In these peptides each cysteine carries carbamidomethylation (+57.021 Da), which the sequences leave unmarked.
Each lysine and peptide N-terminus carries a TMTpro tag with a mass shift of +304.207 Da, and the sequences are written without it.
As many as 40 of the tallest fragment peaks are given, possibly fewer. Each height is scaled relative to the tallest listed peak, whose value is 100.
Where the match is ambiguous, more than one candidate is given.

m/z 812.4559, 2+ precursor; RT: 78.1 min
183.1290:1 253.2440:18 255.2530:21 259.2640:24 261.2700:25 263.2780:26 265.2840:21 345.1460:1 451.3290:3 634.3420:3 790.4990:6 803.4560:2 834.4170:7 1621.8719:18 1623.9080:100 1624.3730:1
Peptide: AEEAEPLEK
Conf.: very likely, 90%
Close rivals: nothing close
Modified residues: only the fixed ones
Formula: C59[13C]14H120N12[15N]4O24
Mass error: -2.5 ppm
Matched intensity: 42%
Backbone bonds with an ion: 2 of 8
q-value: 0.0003
Measured neutral mass: 1622.897 Da
Order not fixed by the main ion series: A1-E3, A4-E5, P6-K9
Ion assignments: y4 at 790.50 | b3 at 634.34 | b5 at 834.42 | precursor-18(2+) at 803.46 | precursor at 1623.91

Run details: Origin (species): Cricetulus griseus. Experimental condition: run type: fraction series; strain: CHO-K1 GS; material: cells; extract: tryptic peptides, high pH reversed-phase fraction; fraction: fraction 1. Enzymatic digestion was performed using trypsin. Instrument used: timsTOF Pro.